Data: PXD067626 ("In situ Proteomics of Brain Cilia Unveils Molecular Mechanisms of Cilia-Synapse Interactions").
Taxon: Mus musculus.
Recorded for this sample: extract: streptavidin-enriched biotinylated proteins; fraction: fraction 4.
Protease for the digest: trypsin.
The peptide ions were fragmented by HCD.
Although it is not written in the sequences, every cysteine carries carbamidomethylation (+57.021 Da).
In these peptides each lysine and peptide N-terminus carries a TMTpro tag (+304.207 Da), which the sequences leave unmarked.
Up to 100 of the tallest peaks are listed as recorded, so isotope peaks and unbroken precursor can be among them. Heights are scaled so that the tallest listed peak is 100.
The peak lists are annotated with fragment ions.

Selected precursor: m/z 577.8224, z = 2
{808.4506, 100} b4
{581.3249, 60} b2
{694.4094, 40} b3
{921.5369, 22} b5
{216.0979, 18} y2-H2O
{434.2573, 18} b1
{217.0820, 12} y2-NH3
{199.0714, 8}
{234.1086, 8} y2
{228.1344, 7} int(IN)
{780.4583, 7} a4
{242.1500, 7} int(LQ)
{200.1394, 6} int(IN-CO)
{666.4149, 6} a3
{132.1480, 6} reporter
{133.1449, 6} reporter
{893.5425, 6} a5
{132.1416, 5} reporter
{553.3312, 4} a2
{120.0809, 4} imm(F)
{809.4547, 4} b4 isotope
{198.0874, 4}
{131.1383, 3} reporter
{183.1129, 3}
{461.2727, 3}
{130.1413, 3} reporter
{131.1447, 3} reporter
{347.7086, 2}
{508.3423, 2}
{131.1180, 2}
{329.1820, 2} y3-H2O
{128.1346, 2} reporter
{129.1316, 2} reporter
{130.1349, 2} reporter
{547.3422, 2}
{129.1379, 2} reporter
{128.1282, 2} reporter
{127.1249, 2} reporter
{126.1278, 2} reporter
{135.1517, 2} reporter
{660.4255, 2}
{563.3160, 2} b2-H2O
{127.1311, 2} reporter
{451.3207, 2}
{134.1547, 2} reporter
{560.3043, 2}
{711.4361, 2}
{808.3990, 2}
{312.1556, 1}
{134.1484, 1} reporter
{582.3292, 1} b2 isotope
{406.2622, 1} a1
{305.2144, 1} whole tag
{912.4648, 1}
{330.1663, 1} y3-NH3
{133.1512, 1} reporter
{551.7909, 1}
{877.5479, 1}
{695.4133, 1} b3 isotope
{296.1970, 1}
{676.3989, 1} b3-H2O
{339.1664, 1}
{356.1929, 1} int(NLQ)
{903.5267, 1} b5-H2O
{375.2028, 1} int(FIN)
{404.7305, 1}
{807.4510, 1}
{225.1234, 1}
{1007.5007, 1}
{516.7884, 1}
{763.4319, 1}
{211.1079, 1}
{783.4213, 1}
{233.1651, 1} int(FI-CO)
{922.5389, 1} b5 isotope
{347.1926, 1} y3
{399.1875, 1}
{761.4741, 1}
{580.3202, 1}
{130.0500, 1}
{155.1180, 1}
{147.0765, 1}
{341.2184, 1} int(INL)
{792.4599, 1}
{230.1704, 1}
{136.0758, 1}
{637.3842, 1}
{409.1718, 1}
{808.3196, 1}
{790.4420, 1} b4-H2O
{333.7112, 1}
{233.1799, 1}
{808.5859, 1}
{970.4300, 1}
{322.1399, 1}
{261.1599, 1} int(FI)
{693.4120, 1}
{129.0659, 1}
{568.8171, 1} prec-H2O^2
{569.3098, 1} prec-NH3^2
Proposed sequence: EFINLQS [very strong]
Mods: only the fixed ones | Formula: C46[13C]7H84N10[15N]2O16 | Calculated monoisotopic mass: 1153.6304 Da | Precursor error: -0.1 ppm | Explained intensity: 86% | Backbone bonds with an ion: 5 of 6 | From protein: Rho-associated protein kinase 2 (Rock2, P70336) | Organism: Mus musculus | Cleavage: one end was not made by the enzyme